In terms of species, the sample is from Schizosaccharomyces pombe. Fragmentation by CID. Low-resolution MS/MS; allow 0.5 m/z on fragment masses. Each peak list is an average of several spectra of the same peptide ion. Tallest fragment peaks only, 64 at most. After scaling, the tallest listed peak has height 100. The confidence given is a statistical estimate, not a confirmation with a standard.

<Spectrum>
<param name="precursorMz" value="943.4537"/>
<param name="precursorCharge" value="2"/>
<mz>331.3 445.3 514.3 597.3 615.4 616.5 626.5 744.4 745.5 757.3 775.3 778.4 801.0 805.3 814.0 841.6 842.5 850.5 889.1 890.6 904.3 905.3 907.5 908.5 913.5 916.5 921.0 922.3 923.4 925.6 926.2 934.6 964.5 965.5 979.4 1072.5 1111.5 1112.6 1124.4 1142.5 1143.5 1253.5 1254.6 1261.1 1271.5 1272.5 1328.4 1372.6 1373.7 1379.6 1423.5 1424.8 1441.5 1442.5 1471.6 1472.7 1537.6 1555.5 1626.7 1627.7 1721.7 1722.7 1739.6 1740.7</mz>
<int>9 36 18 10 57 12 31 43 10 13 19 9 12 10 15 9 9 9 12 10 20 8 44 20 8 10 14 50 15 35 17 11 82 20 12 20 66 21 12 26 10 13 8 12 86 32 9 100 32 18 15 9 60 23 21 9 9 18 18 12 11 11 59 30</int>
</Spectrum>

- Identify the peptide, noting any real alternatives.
  1) ADVEVTC[+57.0215]FGYEGINAIK - 99%

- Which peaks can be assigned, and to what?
  331.3 y3, 445.3 y4, 514.3 b5, 597.3 b6-H2O or y6-H2O, 615.4 y6, 616.5 y6 isotope, 744.4 y7, 745.5 y7 isotope, 757.3 b7-H2O, 775.3 b7, 801.0 y14(2+), 850.5 y15(2+), 904.3 b8-H2O, 905.3 b8-H2O isotope, 907.5 y8, 908.5 y8 isotope, 922.3 b8, 923.4 b8 isotope, 934.6 precursor-H2O(2+), 964.5 y9, 965.5 y9 isotope, 979.4 b9, 1111.5 y10, 1112.6 y10 isotope, 1124.4 b10-H2O, 1142.5 b10, 1143.5 b10 isotope, 1253.5 b11-H2O, 1271.5 y11 or b11, 1328.4 b12, 1372.6 y12, 1373.7 y12 isotope, 1423.5 b13-H2O, 1441.5 b13, 1442.5 b13 isotope, 1471.6 y13, 1472.7 y13 isotope, 1537.6 b14-H2O, 1555.5 b14, 1626.7 b15, 1627.7 b15 isotope, 1721.7 b16-H2O

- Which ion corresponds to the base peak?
  m/z 1372.6 = y12; the last 12 residues (TCFGYEGINAIK), charge 1+.

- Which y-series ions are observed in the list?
  y3, y4, y6, y7, y8, y9, y10, y12, y13, y14 and y15.

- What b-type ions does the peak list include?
  b5, b7, b8, b9, b10, b12, b13, b14 and b15.